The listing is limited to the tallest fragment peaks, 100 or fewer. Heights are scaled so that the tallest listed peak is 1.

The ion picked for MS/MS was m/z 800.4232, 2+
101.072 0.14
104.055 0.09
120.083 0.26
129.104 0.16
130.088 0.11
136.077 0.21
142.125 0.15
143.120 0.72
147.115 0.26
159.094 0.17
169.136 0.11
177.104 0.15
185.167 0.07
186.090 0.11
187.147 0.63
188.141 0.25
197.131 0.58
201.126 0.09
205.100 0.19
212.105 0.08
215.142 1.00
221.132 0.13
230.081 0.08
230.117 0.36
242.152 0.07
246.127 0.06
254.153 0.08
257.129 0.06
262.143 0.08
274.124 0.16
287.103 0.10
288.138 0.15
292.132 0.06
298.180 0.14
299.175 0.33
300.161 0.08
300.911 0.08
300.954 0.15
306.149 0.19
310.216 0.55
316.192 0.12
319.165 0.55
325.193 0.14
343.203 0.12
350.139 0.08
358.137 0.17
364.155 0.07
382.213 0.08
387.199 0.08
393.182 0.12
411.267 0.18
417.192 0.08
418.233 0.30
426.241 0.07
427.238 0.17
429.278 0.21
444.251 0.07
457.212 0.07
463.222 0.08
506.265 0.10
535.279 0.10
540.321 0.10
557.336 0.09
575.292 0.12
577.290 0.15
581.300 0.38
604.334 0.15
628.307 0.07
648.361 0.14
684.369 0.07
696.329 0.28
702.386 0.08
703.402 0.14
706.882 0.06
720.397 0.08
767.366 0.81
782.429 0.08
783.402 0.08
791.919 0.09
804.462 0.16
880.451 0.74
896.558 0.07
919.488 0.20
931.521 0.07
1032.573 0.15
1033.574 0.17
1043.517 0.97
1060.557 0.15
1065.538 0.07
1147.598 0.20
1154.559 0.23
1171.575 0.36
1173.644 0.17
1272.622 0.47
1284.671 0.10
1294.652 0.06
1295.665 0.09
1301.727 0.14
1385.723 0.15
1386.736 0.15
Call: LTLTQYIADYVGDK, 0.90
Elemental formula: C73H114N16O24
Explained intensity: 59%
From protein: 4-hydroxy-tetrahydrodipicolinate synthase (dapA, A0AB35FX98)
Assigned peaks: 147.115 = y1; 262.143 = y2; 319.165 = y3; 418.233 = y4; 581.300 = y5; 696.329 = y6; 767.366 = y7; 880.451 = y8; 1043.517 = y9; 1171.575 = y10; 1272.622 = y11; 215.142 = b2; 429.278 = b4; 557.336 = b5; 720.397 = b6; 129.104 = y1-H2O; 130.088 = y1-NH3; 1154.559 = y10-NH3; 577.290 = y10-H2O++; 628.307 = y11-NH3++; 197.131 = b2-H2O; 310.216 = b3-H2O; 411.267 = b4-H2O; 702.386 = b6-H2O; 187.147 = a2; 791.919 = precursor-NH3++; 212.105 = int TQ-H2O; 230.117 = int TQ; 292.132 = int QY; 298.180 = int TLT-H2O; 300.161 = int IAD; 316.192 = int TLT; 325.193 = int LTQ-H2O; 343.203 = int LTQ; 350.139 = int ADY; 393.182 = int TQY; 444.251 = int TLTQ; 463.222 = int YIAD; 506.265 = int LTQY; 101.072 = imm Q; 136.077 = imm Y

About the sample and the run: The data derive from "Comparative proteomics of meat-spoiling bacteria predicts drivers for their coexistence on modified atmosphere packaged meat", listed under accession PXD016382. Enzymatic digestion was performed using trypsin. Instrument = Q Exactive HF-X; fragmentation = HCD.